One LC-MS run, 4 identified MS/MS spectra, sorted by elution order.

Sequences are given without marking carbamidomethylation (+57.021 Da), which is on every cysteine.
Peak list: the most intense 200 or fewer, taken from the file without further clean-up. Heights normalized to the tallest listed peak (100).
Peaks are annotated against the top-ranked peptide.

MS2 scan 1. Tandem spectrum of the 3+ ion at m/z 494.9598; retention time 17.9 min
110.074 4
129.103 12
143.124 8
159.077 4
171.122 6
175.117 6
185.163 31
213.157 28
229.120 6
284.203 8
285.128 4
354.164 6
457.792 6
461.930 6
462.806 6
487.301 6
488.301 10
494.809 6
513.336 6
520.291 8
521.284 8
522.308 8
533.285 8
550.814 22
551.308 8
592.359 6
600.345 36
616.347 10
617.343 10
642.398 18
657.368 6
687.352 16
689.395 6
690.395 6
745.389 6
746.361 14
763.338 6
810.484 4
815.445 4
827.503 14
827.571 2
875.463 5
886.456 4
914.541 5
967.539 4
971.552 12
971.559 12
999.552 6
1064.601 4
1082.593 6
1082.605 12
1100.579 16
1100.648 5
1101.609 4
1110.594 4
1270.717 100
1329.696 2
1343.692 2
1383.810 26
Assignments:
y1	175.12
y5	642.40
y7	827.50
y8	914.54
y9	971.56
y10 2+	550.81
y11 2+	600.35
y12	1270.72
y13	1383.81
b2	213.16
y7-NH3	810.48
y10-H2O	1082.59
b6-H2O	551.31
a2	185.16
int VE	229.12
ID: VLAVEGSGKEKLPR 0.99
Theoretical neutral mass: 1481.8566 Da; Precursor error: +0.7 ppm; Intensity explained: 52%; Order not fixed by the main ion series: G8-K9, E10-P13

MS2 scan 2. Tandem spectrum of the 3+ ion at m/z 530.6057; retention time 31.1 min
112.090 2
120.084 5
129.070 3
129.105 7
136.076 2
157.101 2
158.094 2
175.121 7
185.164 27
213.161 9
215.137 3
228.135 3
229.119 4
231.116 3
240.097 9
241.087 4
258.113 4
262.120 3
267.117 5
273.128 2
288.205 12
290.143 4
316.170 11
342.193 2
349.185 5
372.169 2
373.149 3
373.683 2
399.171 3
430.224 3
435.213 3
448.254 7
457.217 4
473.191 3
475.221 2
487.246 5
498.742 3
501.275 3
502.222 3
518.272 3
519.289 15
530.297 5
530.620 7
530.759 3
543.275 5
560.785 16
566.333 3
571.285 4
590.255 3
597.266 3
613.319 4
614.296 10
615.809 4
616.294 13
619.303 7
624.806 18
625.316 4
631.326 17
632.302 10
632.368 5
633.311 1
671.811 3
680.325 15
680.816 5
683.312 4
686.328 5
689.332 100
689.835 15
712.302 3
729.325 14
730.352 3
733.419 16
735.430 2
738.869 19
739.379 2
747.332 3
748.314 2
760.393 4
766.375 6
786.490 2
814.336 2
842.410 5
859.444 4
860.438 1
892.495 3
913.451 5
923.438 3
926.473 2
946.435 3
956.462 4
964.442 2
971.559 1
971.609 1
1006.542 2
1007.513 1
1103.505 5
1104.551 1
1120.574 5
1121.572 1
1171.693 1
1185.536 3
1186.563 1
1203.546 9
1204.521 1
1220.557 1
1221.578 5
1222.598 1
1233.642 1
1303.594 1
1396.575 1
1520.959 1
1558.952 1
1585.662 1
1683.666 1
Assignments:
y1	175.12
y2	290.14
y5	631.33
y5 2+	316.17
y6 2+	373.68
y7	859.44
y7 2+	430.22
y8 2+	487.25
y9	1120.57
y9 2+	560.79
y10 2+	624.81
y11 2+	689.33
y12 2+	738.87
b2	213.16
y1-NH3	158.09
y4-NH3	543.28
y5-H2O	613.32
y5-NH3	614.30
y6-NH3	729.33
y7-NH3	842.41
y8-NH3	956.46
y10-H2O 2+	615.81
y10-NH3 2+	616.29
y11-H2O 2+	680.33
y11-NH3 2+	680.82
y12-NH3 2+	730.35
a2	185.16
int NI	228.14
int VE	229.12
int FN	262.12
int ANR	342.19
int DANR	457.22
F immonium	120.08
y11 2+ M+1	689.84
y9 M+1	1121.57
ID: LVEQFNIDANRDR 0.99
Theoretical neutral mass: 1588.7958 Da; Precursor error: -0.3 ppm; Intensity explained: 57%; Order not fixed by the main ion series: A9-R11

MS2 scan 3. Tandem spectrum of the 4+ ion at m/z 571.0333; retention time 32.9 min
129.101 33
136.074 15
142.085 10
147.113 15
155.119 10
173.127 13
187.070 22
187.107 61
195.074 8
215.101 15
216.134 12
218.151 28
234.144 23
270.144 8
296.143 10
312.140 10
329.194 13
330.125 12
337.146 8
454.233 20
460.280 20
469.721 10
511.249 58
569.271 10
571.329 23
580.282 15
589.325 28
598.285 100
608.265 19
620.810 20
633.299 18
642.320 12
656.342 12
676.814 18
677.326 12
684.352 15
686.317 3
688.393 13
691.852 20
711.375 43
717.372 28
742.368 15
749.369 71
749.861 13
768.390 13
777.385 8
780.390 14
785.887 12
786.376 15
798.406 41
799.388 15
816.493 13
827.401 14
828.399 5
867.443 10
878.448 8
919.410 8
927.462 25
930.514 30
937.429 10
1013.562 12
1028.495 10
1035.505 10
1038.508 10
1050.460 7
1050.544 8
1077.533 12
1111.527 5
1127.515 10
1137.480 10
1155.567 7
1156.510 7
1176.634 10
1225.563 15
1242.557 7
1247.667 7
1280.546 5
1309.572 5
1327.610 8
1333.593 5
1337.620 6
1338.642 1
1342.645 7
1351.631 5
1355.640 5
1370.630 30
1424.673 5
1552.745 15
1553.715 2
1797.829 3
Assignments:
y1	147.11
y2	234.14
y4	454.23
y5	511.25
y6	598.29
y7	711.38
y8	798.41
b2	216.13
b6	608.27
b9 2+	469.72
b10	1035.51
b12 2+	642.32
b13	1370.63
b14 2+	742.37
b15 2+	785.89
y1-H2O	129.10
y6-H2O	580.28
y8-H2O	780.39
b12-H2O 2+	633.30
b13-H2O 2+	676.81
b15-H2O	1552.75
b15-NH3	1553.72
a13	1342.65
Y immonium	136.07
ID: KSMSSSSSRPFTSLSLSGGYSK 0.99
Theoretical neutral mass: 2280.1056 Da; Precursor error: -0.7 ppm; Intensity explained: 39%; Order not fixed by the main ion series: K1-S2, M3-S6, S7-R9, F11-T12, G19-Y20

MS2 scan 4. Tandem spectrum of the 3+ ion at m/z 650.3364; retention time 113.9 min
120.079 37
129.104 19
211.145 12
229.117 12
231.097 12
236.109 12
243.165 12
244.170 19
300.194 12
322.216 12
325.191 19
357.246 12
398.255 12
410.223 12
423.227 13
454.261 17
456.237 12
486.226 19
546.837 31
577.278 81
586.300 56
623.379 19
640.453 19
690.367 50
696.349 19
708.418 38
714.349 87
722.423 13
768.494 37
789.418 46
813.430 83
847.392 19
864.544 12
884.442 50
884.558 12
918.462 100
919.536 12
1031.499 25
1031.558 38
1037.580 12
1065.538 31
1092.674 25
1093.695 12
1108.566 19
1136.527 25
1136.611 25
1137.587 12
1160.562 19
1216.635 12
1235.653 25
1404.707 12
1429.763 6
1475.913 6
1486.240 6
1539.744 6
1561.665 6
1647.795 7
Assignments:
y4	586.30
y5	714.35
y6	813.43
y9	1160.56
b5	577.28
b6	690.37
b7	789.42
b8	918.46
b9	1065.54
b11	1235.65
y5-H2O	696.35
int DL	229.12
int PPDL	423.23
F immonium	120.08
ID: [Gln->pyro-Glu]-QRPPDLVEFAVQYFTR 0.99
Theoretical neutral mass: 1947.9843 Da; Precursor error: +1.6 ppm; Intensity explained: 47%; Order not fixed by the main ion series: Q1-D5, Y13-R16

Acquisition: Derived from Cyprinus carpio. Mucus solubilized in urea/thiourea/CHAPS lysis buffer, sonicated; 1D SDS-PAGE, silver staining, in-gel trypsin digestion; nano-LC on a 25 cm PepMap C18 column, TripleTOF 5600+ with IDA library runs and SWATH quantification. Recorded for this sample: material: skin mucus; treatment: non-exposed control; group: non-exposed control. Protein cleavage by trypsin. Measured on TripleTOF 5600.